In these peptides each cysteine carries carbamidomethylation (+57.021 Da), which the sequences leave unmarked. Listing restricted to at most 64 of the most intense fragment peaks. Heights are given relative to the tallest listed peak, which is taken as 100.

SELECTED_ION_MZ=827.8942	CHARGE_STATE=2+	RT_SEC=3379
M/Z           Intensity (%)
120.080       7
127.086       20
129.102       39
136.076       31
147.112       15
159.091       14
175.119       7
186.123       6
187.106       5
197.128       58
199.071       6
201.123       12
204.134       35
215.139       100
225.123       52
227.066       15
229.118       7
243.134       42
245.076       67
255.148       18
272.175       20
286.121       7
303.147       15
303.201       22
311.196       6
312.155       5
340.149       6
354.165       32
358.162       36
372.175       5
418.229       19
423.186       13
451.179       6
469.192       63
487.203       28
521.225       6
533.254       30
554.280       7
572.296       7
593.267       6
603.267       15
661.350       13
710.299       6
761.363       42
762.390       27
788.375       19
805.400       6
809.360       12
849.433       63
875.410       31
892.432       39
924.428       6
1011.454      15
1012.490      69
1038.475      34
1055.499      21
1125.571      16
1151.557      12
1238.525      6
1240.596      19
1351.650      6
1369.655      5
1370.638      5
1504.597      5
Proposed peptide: ELEDLYSTK[+43.0058]DDVGK
Assignment confidence: probable, 85%
Also possible: n/a
Precursor error: +0.3 ppm | Intensity explained: 60% | Bond coverage: 11 of 13 | From protein: Myosin motor domain-containing protein (DPMN_026642, A0A9D4RDQ0) | Position in protein: 1405-1418 | Protein's organism: Dreissena polymorpha | Stretches of unproven order: E1-L2, T8-K9
Peak identities: 147.112 (y1+ +K); 204.134 (y2+ +G); 303.201 (y3+ +V); 418.229 (y4+ +D); 533.254 (y5+ +D); 805.400 (y7+ +TK[+43.0058]); 892.432 (y8+ +S); 1055.499 (y9+ +Y); 243.134 (b2+ +EL); 372.175 (b3+ +E); 487.203 (b4+ +D); 129.102 (y1-H2O+); 186.123 (y2-H2O+); 187.106 (y2-NH3+); 788.375 (y7-NH3+); 875.410 (y8-NH3+); 1038.475 (y9-NH3+); 1151.557 (y10-NH3+); 225.123 (b2-H2O+); 354.165 (b3-H2O+); 469.192 (b4-H2O+); 215.139 (a2+); 201.123 (int DL-CO); 227.066 (int ED-H2O); 229.118 (int DL); 245.076 (int ED); 340.149 (int LED-H2O); 358.162 (int LED); 521.225 (int EDLY); 136.076 (imm(Y))

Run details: The sample derives from Dreissena polymorpha. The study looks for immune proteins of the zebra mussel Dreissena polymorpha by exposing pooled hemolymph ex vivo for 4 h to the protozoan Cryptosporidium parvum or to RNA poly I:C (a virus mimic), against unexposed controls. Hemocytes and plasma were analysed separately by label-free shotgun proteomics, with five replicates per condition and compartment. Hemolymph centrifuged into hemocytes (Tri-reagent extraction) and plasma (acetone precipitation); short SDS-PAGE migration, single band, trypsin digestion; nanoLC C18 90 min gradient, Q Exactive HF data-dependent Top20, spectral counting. The digesting enzyme was trypsin. The instrument in this experiment was Q Exactive HF.